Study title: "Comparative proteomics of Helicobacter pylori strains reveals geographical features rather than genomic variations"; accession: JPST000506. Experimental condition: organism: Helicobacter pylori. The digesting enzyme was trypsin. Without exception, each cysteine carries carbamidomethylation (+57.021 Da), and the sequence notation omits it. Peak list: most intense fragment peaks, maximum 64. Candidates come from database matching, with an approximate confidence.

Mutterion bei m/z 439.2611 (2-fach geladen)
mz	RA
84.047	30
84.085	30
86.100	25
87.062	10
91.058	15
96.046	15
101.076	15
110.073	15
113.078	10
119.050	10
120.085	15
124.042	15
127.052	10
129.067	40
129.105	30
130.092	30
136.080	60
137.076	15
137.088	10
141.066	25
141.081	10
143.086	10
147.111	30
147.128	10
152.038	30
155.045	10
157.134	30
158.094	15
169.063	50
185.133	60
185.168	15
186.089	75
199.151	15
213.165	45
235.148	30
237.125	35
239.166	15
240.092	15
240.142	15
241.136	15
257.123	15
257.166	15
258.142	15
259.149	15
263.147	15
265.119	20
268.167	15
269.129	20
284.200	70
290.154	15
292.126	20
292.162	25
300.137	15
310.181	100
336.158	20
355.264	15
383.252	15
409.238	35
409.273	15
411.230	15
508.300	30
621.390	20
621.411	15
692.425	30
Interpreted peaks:
- y1 +K, 147.111
- y2 +Y, 310.181
- y3 +V, 409.238
- y4 +V, 508.300
- y5 +L, 621.390
- y6 +A, 692.425
- b2 +GQ, 186.089
- b3 +A, 257.123
- y2-18, 292.162
- b2-17, 169.063
- b3-17, 240.092
- a2, 158.094
Call: GQALVVYK - 99%
Mods: none; Elemental formula: C41H68N10O11; Precursor error: +0.8 ppm; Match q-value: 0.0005; Source protein: tRNA-specific 2-thiouridylase MnmA (mnmA, O25893); Position in protein: 324-331; Taxon: Helicobacter pylori; Precursor neutral mass: 876.508 Da